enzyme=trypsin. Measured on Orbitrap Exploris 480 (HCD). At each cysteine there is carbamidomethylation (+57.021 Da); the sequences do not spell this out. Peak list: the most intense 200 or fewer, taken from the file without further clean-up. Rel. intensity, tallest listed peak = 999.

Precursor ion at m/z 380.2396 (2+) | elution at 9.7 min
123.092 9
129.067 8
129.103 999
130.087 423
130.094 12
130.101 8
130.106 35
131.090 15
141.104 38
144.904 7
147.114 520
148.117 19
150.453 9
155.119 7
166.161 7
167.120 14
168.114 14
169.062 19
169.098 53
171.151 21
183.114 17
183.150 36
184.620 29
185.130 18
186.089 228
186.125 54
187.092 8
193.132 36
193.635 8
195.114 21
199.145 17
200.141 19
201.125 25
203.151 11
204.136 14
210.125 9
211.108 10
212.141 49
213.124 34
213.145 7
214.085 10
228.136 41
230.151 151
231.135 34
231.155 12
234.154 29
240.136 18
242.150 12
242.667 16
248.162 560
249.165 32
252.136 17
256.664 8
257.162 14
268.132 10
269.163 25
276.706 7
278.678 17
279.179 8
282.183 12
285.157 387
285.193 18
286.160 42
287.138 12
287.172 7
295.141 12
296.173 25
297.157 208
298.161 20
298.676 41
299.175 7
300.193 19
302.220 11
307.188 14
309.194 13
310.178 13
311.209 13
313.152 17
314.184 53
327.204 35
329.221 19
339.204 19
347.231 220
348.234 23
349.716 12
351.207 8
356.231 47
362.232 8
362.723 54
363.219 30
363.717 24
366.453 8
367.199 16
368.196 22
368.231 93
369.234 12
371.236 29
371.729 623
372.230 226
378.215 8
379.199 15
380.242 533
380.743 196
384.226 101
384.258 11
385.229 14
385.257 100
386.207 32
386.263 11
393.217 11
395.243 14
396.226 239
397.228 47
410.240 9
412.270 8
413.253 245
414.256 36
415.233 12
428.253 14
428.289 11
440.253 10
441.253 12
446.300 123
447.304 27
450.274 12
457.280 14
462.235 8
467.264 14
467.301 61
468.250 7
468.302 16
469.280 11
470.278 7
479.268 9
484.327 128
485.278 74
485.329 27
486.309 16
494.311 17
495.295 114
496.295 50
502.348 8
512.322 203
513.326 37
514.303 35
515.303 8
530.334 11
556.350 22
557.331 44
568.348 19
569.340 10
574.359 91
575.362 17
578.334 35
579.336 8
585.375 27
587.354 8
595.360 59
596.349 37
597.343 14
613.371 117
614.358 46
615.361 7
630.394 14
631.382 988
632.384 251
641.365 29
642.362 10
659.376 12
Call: KGQVVTK (very high, 99%)
Modifications: none
Formula: C33H62N10O10
Precursor mass error: -0.5 ppm
Bond coverage: 6 of 6
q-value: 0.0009
Measured neutral mass: 758.465 Da
Residues whose order the peaks leave open: none
Fragment annotation: 129.103 y1-H2O; 130.087 y1-NH3; 147.114 y1; 148.117 y1 M+1; 168.114 b2-H2O; 169.098 b2-NH3; 171.151 int. VV-CO; 183.114 int. VT-H2O; 186.089 int. GQ; 186.125 b2; 187.092 int. GQ M+1; 199.145 int. VV; 200.141 int. QV-CO; 201.125 int. VT; 228.136 int. QV; 230.151 y2-H2O; 231.135 y2-NH3; 231.155 y2-H2O M+1; 248.162 y2; 249.165 y2 M+1; 256.664 b5 2+; 278.678 y5-H2O 2+; 279.179 y5-H2O 2+ M+1; 282.183 int. VVT-H2O; 285.157 int. GQV; 286.160 int. GQV M+1; 296.173 b3-H2O; 297.157 b3-NH3; 298.161 b3-NH3 M+1; 298.676 b6-NH3 2+; 299.175 b6-NH3 2+ M+1; 300.193 int. VVT; 307.188 b6 2+; 314.184 b3; 327.204 int. QVV; 329.221 y3-H2O; 347.231 y3; 348.234 y3 M+1; 371.236 p-H2O 2+; 371.729 p-NH3 2+; 372.230 p-NH3 2+ M+1; 380.242 p 2+; 380.743 p 2+ M+1; 384.226 int. GQVV; 385.229 int. GQVV M+1; 385.257 a4; 386.263 a4 M+1; 395.243 b4-H2O; 396.226 b4-NH3; 397.228 b4-NH3 M+1; 413.253 b4; 414.256 b4 M+1; 428.253 int. QVVT; 428.289 y4-H2O; 446.300 y4; 447.304 y4 M+1; 484.327 a5; 485.329 a5 M+1; 494.311 b5-H2O; 495.295 b5-NH3; 496.295 b5-NH3 M+1; 512.322 b5; 513.326 b5 M+1; 556.350 y5-H2O; 557.331 y5-NH3; 574.359 y5; 575.362 y5 M+1; 585.375 a6; 595.360 b6-H2O; 596.349 b6-NH3; 613.371 b6; 614.358 y6-NH3; 615.361 y6-NH3 M+1; 631.382 y6; 632.384 y6 M+1